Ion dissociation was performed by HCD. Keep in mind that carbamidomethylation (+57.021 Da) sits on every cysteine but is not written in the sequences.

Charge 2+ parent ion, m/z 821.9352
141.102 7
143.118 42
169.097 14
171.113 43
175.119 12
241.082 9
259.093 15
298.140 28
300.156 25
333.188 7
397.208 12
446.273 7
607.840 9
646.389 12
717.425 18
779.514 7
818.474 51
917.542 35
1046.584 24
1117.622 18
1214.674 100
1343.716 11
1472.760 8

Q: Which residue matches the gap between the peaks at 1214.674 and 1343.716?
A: The match is glutamate (E): gap 129.042, residue mass 129.043.

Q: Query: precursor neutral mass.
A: 1641.856 Da, calculated as (m/z − 1.00728) × 2.

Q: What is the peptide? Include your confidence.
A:
#1 AVEEPAEVTATVLASR | 99%

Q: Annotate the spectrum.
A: y12 (1214.674); y8 (818.474); b2 (171.113); a2 (143.118); y9 (917.542); internal-EPA (298.140); b3 (300.156); y10 (1046.584); y7 (717.425); y11 (1117.622); internal-EE (259.093); internal-PA (169.097); y6 (646.389); internal-PAEV (397.208); y1 (175.119); y13 (1343.716); internal-EE-H2O (241.082); y12++ (607.840); y14 (1472.760); y3 (333.188); y4 (446.273); internal-PA-CO (141.102)

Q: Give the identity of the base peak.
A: The peak at m/z 1214.674 belongs to y12, i.e. the last 12 residues (PAEVTATVLASR), charge 1+.